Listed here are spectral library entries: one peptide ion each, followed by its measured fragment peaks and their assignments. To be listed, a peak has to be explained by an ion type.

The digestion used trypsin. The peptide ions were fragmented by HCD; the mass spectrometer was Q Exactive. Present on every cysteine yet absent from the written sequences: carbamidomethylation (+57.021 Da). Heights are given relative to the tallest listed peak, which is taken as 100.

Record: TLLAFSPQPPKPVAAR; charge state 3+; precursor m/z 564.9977
120.081(22) = imm(F)
157.133(8) = LA-CO internal
175.118(10) = y1+
185.128(9) = LA internal
187.144(100) = a2+
191.117(3) = AF-CO internal
197.128(3) = b2-H2O+
198.123(6) = PQ-CO internal
215.139(52) = b2+
219.112(5) = AF internal
226.118(27) = PQ internal
226.155(5) = PK internal
235.107(4) = FS internal
295.138(3) = SPQ-H2O internal
306.142(6) = AFS internal
313.151(4) = SPQ internal
323.208(7) = PPK internal
328.223(11) = b3+
369.733(4) = y7++
418.260(60) = y8++
473.773(7) = y9-NH3++
513.311(15) = y5+
530.816(18) = y10++
574.332(17) = y11++
647.864(9) = y12++
683.380(14) = y13++
738.459(17) = y7+
739.923(5) = y14++
740.425(6) = y14++ isotope
818.485(3) = y8-NH3+
835.513(81) = y8+
963.566(4) = y9+
1060.624(18) = y10+
1147.646(3) = y11+
Estimated confidence: 99%

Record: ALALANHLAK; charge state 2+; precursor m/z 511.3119
110.071(15) = imm(H)
129.102(22) = y1-H2O+
130.086(17) = y1-NH3+
147.112(24) = y1+
157.133(100) = a2+
185.128(67) = b2+
218.150(8) = y2+
251.149(4) = HL internal
252.108(4) = NH internal
256.165(24) = b3+
323.145(7) = ANH internal
331.233(5) = y3+
383.732(7) = y7++
419.250(5) = y8++
436.229(11) = LANH internal
468.292(9) = y4+
582.340(10) = y5+
653.371(26) = y6+
691.390(9) = b7+
766.458(18) = y7+
837.492(29) = y8+
Estimated confidence: 99%

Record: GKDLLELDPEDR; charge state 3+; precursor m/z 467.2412
158.092(11) = y1-NH3+
175.119(78) = y1+
186.123(11) = b2+
199.107(7) = b4-NH3++
258.623(41) = y4++
290.145(23) = y2+
301.151(8) = b3+
414.235(14) = b4+
419.187(16) = y3+
516.241(100) = y4+
631.266(10) = y5+
638.347(6) = b6-H2O+
656.363(11) = b6+
Estimated confidence: 99%

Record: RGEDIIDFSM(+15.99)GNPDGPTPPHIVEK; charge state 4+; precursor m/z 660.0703
110.071(12) = imm(H)
120.081(100) = imm(F)
129.102(28) = y1-H2O+
130.086(13) = y1-NH3+
147.112(28) = y1+
258.145(17) = y2-H2O+
270.108(14) = PDG internal
276.156(13) = y2+
327.128(55) = NPD internal
375.224(17) = y3+
410.239(22) = y7++
458.194(55) = b4+
571.282(78) = b5+
595.304(43) = y11++
643.842(26) = y12++
656.367(11) = a6+
684.370(35) = b6+
722.415(17) = y6+
799.393(84) = b7+
819.468(66) = y7+
946.468(19) = b8+
1015.482(12) = b9-H2O+
1074.593(20) = y10+
1286.661(14) = y12+
Estimated confidence: 99%

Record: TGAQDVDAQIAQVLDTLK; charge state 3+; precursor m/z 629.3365
129.066(28) = GA internal
129.102(43) = y1-H2O+
130.086(23) = y1-NH3+
147.112(28) = y1+
157.133(28) = IA-CO internal
159.076(33) = b2+
185.129(20) = IA internal
200.103(95) = AQ internal
213.159(28) = VL internal
215.102(30) = DV internal
229.116(19) = LD internal
230.114(19) = b3+
260.196(21) = y2+
286.139(19) = VDA internal
299.171(22) = AQV internal
313.187(27) = AQI internal
315.128(24) = AQD internal
358.169(30) = b4+
361.244(47) = y3+
455.188(20) = b5-H2O+
458.187(20) = QDVD internal
473.197(46) = b5+
476.272(49) = y4+
572.267(30) = b6+
589.353(100) = y5+
687.290(73) = b7+
688.420(85) = y6+
758.321(22) = b8+
798.472(27) = y7-H2O+
799.451(52) = y7-NH3+
868.374(28) = b9-H2O+
886.388(79) = b9+
1000.599(21) = y9+
Estimated confidence: 99%